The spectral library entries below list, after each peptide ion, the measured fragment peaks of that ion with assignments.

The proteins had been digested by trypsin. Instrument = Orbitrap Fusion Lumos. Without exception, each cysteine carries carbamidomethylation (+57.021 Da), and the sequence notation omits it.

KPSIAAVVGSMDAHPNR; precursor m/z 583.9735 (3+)
104.052 [5] = immonium M
110.071 [22] = immonium H
129.102 [13]
157.133 [6] = internal IA-CO
175.118 [9] = y1
185.091 [10] = internal PS
185.127 [5] = internal IA
186.123 [6]
209.102 [5] = internal AH
226.155 [10] = b2
242.149 [5] = internal AAV
272.162 [6]
280.166 [7] = internal PSI-H2O
297.658 [10] = y5 2+
298.174 [13] = internal PSI
341.217 [6] = internal AAVV
343.197 [6] = internal SIAA
369.210 [6] = internal PSIA
386.214 [77] = y3
408.703 [12]
422.242 [6]
440.251 [13] = internal PSIAA
443.231 [12]
478.751 [7]
492.258 [6]
497.306 [5] = b5
523.272 [30] = y4
535.276 [7]
539.319 [11] = internal PSIAAV
568.343 [21] = b6
594.309 [30] = y5
627.309 [6] = y12 2+
639.286 [5]
639.413 [4] = a7
650.391 [4] = b7-NH3
667.411 [43] = b7
706.335 [8]
709.334 [40] = y6
762.882 [4] = y15 2+
766.484 [6] = b8
770.333 [18]
816.392 [13]
823.502 [6] = b9
840.376 [23] = y7
869.390 [6]
885.454 [7]
910.538 [9] = b10
919.441 [6]
927.413 [27] = y8
983.445 [8]
984.429 [100] = y9
1054.480 [4]
1065.474 [4]
1083.497 [41] = y10
1083.507 [16]
1156.595 [7] = b12
1182.568 [22] = y11
1227.637 [10] = b13
1253.605 [10] = y12
1324.641 [15] = y13
1621.805 [22] = y16
1714.872 [5]
1731.885 [18]
1749.900 [40] = precursor
Assignment confidence: confident

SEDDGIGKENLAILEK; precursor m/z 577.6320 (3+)
102.055 [5] = immonium E
126.055 [22]
129.102 [31] = y1-H2O
130.086 [12] = y1-NH3
143.118 [6]
144.065 [4]
147.113 [25] = y1
154.050 [22]
171.076 [26]
186.123 [16] = internal GK
189.087 [100] = a2
207.112 [22]
217.082 [54] = b2
217.133 [8]
231.061 [6] = internal DD
234.144 [10]
235.107 [5]
240.134 [8]
243.134 [5] = internal LE
245.077 [6] = internal ED
245.128 [24]
258.145 [23] = y2-H2O
276.155 [23] = y2
288.082 [25] = internal DDG
332.109 [10] = b3
333.212 [15]
336.152 [5]
344.197 [22]
355.161 [4]
373.171 [6]
389.239 [38] = y3
431.230 [8]
502.323 [19] = y4
542.295 [5]
573.361 [28] = y5
613.324 [5]
686.446 [7] = y6
706.322 [9]
715.328 [5]
726.415 [13]
749.399 [10] = y14-NH3 2+
749.889 [4]
783.435 [5]
800.490 [13] = y7
819.415 [6]
822.439 [6]
839.498 [7]
896.533 [4]
920.454 [18]
929.530 [32] = y8
968.531 [7]
1013.489 [20]
1045.436 [6] = b10
1057.616 [6]
1057.626 [9] = y9
1097.627 [7] = y10-NH3
1114.646 [83] = y10
1126.561 [7]
1127.582 [5]
1227.732 [9] = y11
1284.748 [40] = y12
1399.775 [25] = y13
1514.803 [84] = y14
1625.845 [7] = y15-H2O
Assignment confidence: confident

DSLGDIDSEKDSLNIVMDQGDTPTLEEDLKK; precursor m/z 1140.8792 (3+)
129.102 [48] = y1-H2O
141.102 [8]
147.112 [11] = y1
175.071 [8] = a2
193.097 [43]
200.139 [10] = internal LN-CO
201.123 [10] = internal SL
203.066 [19] = b2
228.134 [11] = internal LN
244.093 [7] = internal DQ
260.197 [11]
275.207 [12] = y2
286.139 [23] = internal LGD
298.139 [36] = b3-H2O
304.166 [9]
316.149 [9] = b3
349.188 [10]
371.228 [7]
373.170 [15] = b4
388.294 [12] = y3
441.236 [12] = internal PTLE
464.213 [17]
470.189 [10] = b5-H2O
488.199 [30] = b5
503.317 [19] = y4
573.285 [12] = a6
601.284 [19] = b6
632.360 [19] = y5
667.293 [8]
685.302 [27] = internal PTLEED
706.362 [11]
736.333 [8] = b14-H2O 2+
746.346 [7]
757.340 [13]
761.402 [26] = y6
775.350 [10] = a8
786.348 [12]
802.381 [9]
803.348 [8] = b8
819.445 [10]
872.366 [7]
874.485 [13] = y7
889.394 [20]
926.483 [14]
975.521 [8]
990.515 [35]
1002.472 [9]
1003.461 [11]
1072.588 [100] = y9
1103.590 [10]
1173.638 [40] = y10
1175.521 [18]
1262.540 [14] = b12
1287.600 [8]
1288.633 [20]
1327.667 [9] = y12-H2O
1345.686 [55] = y12
1347.673 [9]
1375.622 [12] = b13
1456.720 [23] = y13-NH3
1489.668 [25] = b14
1490.652 [19]
1588.750 [28] = y14
1719.808 [23] = y15
Assignment confidence: confident

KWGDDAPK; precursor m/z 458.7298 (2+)
101.071 [6]
101.107 [7] = a1
102.055 [2]
110.071 [9]
129.102 [100] = y1-H2O
130.065 [4]
130.086 [11] = y1-NH3
139.086 [8]
141.102 [4] = internal AP-CO
143.118 [10]
144.080 [3]
147.113 [23] = y1
151.086 [4]
157.133 [2]
159.091 [23] = immonium W
167.081 [2]
169.097 [4] = internal AP
170.060 [10]
204.134 [3]
212.103 [3]
226.155 [20] = y2-H2O
242.150 [3]
244.165 [98] = y2
270.160 [10]
287.186 [5] = a2
288.081 [9] = internal GDD
298.154 [12] = b2-NH3
301.187 [20]
315.204 [31] = y3
331.124 [3]
342.109 [4]
359.121 [12] = internal GDDA
428.158 [3]
430.229 [20] = y4
441.223 [3]
470.197 [4]
474.159 [8] = internal WGDD
487.229 [6] = b4
500.183 [3]
504.742 [4]
512.282 [15]
517.201 [10]
527.192 [3]
545.186 [9]
546.202 [4]
551.248 [3]
559.764 [6]
560.255 [6]
584.252 [5]
585.236 [8]
602.274 [75] = y6
608.232 [4]
645.297 [9] = a6
649.345 [3]
655.279 [3] = b6-H2O
656.272 [4] = b6-NH3
673.292 [19] = b6
675.321 [4]
770.344 [8] = b7
788.356 [98] = y7
818.343 [2]
819.324 [4]
899.423 [17]
917.459 [17]
Assignment confidence: confident

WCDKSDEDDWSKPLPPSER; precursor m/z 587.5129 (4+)
102.055 [1] = immonium E
129.102 [29]
130.065 [11]
132.081 [9]
159.091 [39] = immonium W
170.060 [17]
175.119 [5] = y1
183.149 [9] = internal PL-CO
187.086 [2]
198.124 [3] = internal KS-H2O
200.139 [5]
211.144 [4] = internal PL
216.134 [10] = internal KS
226.119 [1]
228.134 [2]
244.626 [2] = y4 2+
274.118 [1] = internal WS
276.065 [1] = internal CD
339.238 [2] = internal KPL
347.117 [2] = b2
388.139 [2] = b6-NH3 2+
391.189 [4] = y3
408.259 [1]
428.218 [1]
429.197 [1]
471.222 [2] = y4-NH3
488.245 [43] = y4
567.288 [2] = y5-H2O
568.272 [4] = y5-NH3
573.221 [1]
585.298 [100] = y5
616.315 [1]
648.287 [2]
660.243 [1] = b5-NH3
690.254 [1]
698.382 [6] = y6
731.329 [1]
732.312 [2]
775.258 [2]
778.377 [2] = y13 2+
795.434 [64] = y7
879.405 [4] = y15 2+
923.523 [4] = y8
945.475 [2]
946.466 [7]
947.491 [2]
965.309 [4]
1010.560 [3] = y9
1019.339 [2] = b8-NH3
1134.367 [10] = b9-NH3
1151.394 [8] = b9
1165.501 [1]
1196.640 [4] = y10
1238.421 [1]
1311.675 [3] = y11
1320.469 [1]
1424.504 [1] = b11
1426.686 [2] = y12
1445.557 [2]
1631.632 [3] = b13-H2O
1650.654 [2]
1670.760 [2] = y14
2001.924 [2]
2160.949 [11] = y18
Assignment confidence: confident